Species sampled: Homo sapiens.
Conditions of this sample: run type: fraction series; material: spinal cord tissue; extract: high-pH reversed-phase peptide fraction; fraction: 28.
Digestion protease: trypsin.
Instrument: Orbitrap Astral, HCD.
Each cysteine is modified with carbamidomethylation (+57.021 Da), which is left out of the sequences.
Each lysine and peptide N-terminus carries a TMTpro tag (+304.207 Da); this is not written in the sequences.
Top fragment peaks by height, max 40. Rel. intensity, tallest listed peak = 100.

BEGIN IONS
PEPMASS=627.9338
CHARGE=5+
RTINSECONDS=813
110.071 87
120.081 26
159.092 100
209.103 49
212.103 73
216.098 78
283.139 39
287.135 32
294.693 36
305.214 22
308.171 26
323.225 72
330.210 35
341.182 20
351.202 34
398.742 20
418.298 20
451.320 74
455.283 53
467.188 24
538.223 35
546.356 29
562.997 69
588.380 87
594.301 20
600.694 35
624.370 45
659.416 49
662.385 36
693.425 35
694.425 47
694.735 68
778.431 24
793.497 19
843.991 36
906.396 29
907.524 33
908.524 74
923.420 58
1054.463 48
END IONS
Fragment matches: 110.071 = imm. H | 283.139 = internal PNA | 294.693 = y2++ | 305.214 = intact tag | 308.171 = internal VAH | 330.210 = y3++ | 398.742 = y4++ | 451.320 = y1 | 455.283 = y5++ | 467.188 = internal HVDD | 588.380 = y2 | 659.416 = y3
Candidate peptides:
  TNAVAHVDDMPNALSALSDLHAHK (toss-up)
Observed mass: 3134.633 Da